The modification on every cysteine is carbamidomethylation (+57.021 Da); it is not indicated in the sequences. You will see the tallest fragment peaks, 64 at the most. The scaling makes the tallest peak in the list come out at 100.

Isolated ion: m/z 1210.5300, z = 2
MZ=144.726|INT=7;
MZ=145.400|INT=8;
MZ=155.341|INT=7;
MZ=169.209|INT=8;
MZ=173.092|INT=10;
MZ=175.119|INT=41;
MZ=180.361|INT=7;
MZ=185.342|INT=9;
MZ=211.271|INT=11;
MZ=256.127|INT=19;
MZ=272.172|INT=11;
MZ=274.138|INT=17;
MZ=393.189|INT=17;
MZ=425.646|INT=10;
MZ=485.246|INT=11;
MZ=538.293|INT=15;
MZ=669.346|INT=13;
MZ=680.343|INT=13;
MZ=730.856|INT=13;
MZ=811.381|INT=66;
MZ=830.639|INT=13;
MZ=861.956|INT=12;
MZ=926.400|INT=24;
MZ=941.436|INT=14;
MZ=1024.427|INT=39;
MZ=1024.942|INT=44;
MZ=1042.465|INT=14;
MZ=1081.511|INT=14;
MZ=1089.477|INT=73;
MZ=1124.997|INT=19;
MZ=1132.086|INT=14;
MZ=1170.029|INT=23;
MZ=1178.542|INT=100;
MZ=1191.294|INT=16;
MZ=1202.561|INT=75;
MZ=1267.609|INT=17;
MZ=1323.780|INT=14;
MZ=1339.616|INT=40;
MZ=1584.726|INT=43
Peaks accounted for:
* 173.092 = b2
* 175.119 = y1
* 256.127 = b3-H2O
* 274.138 = b3
* 393.189 = y3
* 680.343 = y6
* 811.381 = y7
* 926.400 = y8
* 1024.427 = y19 2+
* 1089.477 = y9
* 1178.542 = parent-CH4SO 2+
* 1202.561 = y10
* 1267.609 = b14-CH4SO
* 1339.616 = y11
* 1584.726 = y14
Candidate sequences:
* TATVGGAM(+15.99)MGSTHIYDMSTVMSR (low, 50%)
* TATVGGAMM(+15.99)GSTHIYDMSTVMSR (low, 45%)
The doubt is over which residue is modified.
Protein match: Splicing factor 3B subunit 2 (SF3B2, Q13435)
Position in protein: 792-814

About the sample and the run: Sample: Homo sapiens. The sample: run type: fraction series; strain: HEK293; material: cells; dose: 250 µg peptide; fraction: 06. Proteins were cut into peptides with trypsin. Fragmented by HCD.